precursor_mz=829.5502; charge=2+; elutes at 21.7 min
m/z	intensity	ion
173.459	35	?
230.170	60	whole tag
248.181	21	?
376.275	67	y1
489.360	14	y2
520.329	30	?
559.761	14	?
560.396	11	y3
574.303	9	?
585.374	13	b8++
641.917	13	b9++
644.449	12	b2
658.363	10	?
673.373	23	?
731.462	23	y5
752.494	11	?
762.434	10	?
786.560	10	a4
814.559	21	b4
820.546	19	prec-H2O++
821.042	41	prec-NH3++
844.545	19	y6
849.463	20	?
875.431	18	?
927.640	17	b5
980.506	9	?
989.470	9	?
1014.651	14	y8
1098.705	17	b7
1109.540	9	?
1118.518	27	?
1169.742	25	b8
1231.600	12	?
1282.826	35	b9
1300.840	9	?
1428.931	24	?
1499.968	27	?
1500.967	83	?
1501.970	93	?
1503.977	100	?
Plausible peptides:
1. (tmt)-GK(tmt)GILGNAIK(tmt) | 0.99
Backbone bonds with an ion: 6 of 9 | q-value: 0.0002

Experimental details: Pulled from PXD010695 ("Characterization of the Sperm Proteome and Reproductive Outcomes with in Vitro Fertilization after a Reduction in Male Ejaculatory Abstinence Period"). The sample was sourced from Homo sapiens. Experimental condition: material: sperm from semen; clinical group: normal. The protease used was trypsin. Fragmentation by HCD; spectra measured on Orbitrap Fusion.